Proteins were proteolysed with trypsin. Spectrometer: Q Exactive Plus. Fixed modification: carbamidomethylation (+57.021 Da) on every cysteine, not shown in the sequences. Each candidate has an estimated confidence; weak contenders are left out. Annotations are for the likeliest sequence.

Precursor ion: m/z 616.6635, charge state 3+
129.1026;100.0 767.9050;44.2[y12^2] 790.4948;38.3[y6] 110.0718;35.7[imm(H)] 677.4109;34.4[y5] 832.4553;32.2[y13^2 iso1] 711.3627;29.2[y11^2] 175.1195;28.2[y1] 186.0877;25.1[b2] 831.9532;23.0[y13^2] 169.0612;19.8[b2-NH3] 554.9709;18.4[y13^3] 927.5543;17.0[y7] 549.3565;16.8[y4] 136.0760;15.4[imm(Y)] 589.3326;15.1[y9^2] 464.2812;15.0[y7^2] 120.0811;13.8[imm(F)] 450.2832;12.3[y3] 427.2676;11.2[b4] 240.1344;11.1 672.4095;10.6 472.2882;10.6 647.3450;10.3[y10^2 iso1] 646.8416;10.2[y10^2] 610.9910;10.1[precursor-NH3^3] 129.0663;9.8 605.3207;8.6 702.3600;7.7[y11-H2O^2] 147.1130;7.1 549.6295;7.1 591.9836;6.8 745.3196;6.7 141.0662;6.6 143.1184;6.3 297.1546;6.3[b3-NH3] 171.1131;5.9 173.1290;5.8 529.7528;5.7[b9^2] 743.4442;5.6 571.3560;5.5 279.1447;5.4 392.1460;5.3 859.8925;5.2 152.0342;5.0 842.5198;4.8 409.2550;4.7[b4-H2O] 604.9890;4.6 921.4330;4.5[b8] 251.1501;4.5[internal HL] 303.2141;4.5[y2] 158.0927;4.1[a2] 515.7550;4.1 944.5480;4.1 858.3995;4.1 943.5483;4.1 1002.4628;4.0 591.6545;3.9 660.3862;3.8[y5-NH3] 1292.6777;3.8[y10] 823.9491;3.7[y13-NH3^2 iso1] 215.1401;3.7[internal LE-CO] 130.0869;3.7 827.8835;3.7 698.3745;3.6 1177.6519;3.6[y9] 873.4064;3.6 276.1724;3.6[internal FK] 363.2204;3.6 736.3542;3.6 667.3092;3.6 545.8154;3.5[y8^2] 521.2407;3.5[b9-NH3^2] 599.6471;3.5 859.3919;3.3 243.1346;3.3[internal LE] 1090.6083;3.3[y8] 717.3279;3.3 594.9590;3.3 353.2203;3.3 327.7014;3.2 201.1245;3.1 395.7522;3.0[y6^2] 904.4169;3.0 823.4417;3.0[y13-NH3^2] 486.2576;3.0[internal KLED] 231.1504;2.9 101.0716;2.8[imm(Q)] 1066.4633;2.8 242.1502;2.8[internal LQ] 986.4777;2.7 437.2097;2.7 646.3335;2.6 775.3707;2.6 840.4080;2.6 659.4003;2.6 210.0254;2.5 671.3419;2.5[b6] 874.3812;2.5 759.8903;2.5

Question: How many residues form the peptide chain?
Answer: 15 residues.

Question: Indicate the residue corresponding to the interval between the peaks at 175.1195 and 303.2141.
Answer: The residue matching the gap of 128.0946 is lysine (K), residue mass 128.0950.

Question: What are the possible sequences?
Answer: GQKLEDSYHLQVFKR - firm, 99%